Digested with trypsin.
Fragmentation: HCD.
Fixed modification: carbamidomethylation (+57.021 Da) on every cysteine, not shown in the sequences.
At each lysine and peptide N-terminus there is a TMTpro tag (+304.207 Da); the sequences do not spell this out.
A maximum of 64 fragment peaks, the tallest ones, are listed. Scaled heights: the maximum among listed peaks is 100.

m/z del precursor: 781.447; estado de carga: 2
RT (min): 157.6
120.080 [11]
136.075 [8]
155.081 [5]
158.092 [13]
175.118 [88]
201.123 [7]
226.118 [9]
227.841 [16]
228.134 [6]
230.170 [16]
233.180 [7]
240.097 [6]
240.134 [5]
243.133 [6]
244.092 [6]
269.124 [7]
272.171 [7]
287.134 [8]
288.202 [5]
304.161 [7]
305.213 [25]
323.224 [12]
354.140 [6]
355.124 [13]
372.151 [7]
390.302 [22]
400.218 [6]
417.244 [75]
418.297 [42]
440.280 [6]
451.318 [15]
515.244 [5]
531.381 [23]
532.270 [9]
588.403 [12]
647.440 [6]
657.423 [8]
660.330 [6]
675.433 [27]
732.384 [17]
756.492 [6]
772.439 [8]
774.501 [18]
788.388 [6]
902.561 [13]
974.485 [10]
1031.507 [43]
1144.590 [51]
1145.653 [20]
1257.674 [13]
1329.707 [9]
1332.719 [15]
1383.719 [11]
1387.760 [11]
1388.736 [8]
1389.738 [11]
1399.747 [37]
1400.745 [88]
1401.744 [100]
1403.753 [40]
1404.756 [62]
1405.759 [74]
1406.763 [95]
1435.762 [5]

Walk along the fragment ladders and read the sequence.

From precursor m/z 781.447 and charge 2+, the neutral mass comes to 1560.879 Da.

Take water plus a proton (19.018) as the start and read the y series from the C-terminus:
y1 175.118: +156.100 = R
y2 304.161: +129.043 = E
y3 417.244: +113.083 = L/I
y4 532.270: +115.026 = D
y5 660.330: +128.060 = Q
y6 788.388: +128.058 = Q
y? 974.485: +186.097 = a gap, perhaps W, or S + V
y? 1031.507: +57.022 = G
y? 1144.590: +113.083 = L/I
From the end of the y ladder to the whole peptide (MH+): 417.30 = L/I with the terminal +304.21

b ladder (N-terminus first), start = proton (1.007):
b1 418.297: +417.290 = L/I with the terminal +304.21
b2 531.381: +113.084 = L/I
b3 588.403: +57.022 = G
b4 675.433: +87.030 = S
b5 774.501: +99.068 = V
b6 902.561: +128.060 = Q
b8 1145.653: +243.092 = a gap, perhaps D + Q, or E + N, or G + W
What is left from the last b ion to MH+ less water: 398.22 = a stretch of undetermined residues

Peptide: LLGSVQQDLER | calculated mass: 1560.880 Da. Telling L from I takes more than these masses.

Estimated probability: 0.99
Peak identities:
| m/z | ion |
|---|---|
| 158.092 | y1-NH3 |
| 175.118 | y1 |
| 228.134 | VQ internal |
| 243.133 | LE internal |
| 244.092 | QD internal |
| 287.134 | y2-NH3 |
| 304.161 | y2 |
| 305.213 | whole tag |
| 372.151 | QQD internal |
| 390.302 | a1 |
| 400.218 | y3-NH3 |
| 417.244 | y3 |
| 418.297 | b1 |
| 515.244 | y4-NH3 |
| 531.381 | b2 |
| 532.270 | y4 |
| 588.403 | b3 |
| 647.440 | a4 |
| 657.423 | b4-H2O |
| 660.330 | y5 |
| 675.433 | b4 |
| 756.492 | b5-H2O |
| 772.439 | prec-H2O 2+ |
| 774.501 | b5 |
| 788.388 | y6 |
| 902.561 | b6 |
| 974.485 | y8 |
| 1031.507 | y9 |
| 1144.590 | y10 |
| 1145.653 | b8 |
| 1387.760 | b10 |